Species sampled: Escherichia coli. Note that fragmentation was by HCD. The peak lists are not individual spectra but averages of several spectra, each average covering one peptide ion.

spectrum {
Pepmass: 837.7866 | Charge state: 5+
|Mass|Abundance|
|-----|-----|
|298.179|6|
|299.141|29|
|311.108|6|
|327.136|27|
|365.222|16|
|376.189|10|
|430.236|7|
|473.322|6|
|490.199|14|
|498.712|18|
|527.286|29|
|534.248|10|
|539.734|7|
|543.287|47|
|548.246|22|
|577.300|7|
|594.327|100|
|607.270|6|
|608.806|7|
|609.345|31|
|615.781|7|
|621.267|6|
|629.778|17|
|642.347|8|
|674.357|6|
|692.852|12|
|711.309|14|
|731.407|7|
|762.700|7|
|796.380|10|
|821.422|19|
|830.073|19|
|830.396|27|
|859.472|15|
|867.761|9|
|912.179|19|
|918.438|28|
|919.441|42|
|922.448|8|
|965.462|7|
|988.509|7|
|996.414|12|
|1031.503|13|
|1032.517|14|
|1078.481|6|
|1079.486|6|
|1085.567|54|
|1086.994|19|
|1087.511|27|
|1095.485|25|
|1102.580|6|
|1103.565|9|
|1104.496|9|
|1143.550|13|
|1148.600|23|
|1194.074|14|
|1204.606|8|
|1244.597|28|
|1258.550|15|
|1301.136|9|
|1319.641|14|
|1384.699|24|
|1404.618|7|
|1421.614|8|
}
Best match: M[+15.9949]YGEKQENVYYYITTLNENYHMPAMPEGAEEGIRK
ID confidence: 0.99
Other candidates: none
Mods: oxidation on M1 | Molecular formula: C184H274N46O60S3 | Bond coverage: 18 of 34 | Source protein: Pyruvate dehydrogenase E1 component (aceE, P0AFG8) | Residues the ladder does not order: M1-Y2, G3-N8, N17-E18, N19-M22, P23-A24, G28-A29, G32-K35
Assignments:
| m/z | ion |
|---|---|
| 299.141 | int YY-CO |
| 311.108 | b2 |
| 327.136 | int YY |
| 430.236 | y8^2+ |
| 473.322 | y4 |
| 490.199 | b8-NH3^2+ |
| 498.712 | b8^2+ |
| 539.734 | b9-NH3^2+ |
| 543.287 | y10^2+ |
| 548.246 | b9^2+ |
| 608.806 | y11^2+ |
| 621.267 | b10-NH3^2+ |
| 629.778 | b10^2+ |
| 692.852 | y13^2+ |
| 711.309 | b11^2+ |
| 731.407 | y6 |
| 762.700 | y20^3+ |
| 796.380 | y21^3+ |
| 830.073 | y22^3+ |
| 830.396 | y22^3+ isotope |
| 859.472 | y8 |
| 867.761 | y23^3+ |
| 965.462 | y17^2+ |
| 988.509 | y9 |
| 996.414 | b8 |
| 1085.567 | y10 |
| 1086.994 | y19^2+ |
| 1087.511 | y19^2+ isotope |
| 1095.485 | b9 |
| 1143.550 | y20^2+ |
| 1194.074 | y21^2+ |
| 1244.597 | y22^2+ |
| 1258.550 | b10 |
| 1301.136 | y23^2+ |
| 1384.699 | y13 |
| 1421.614 | b11 |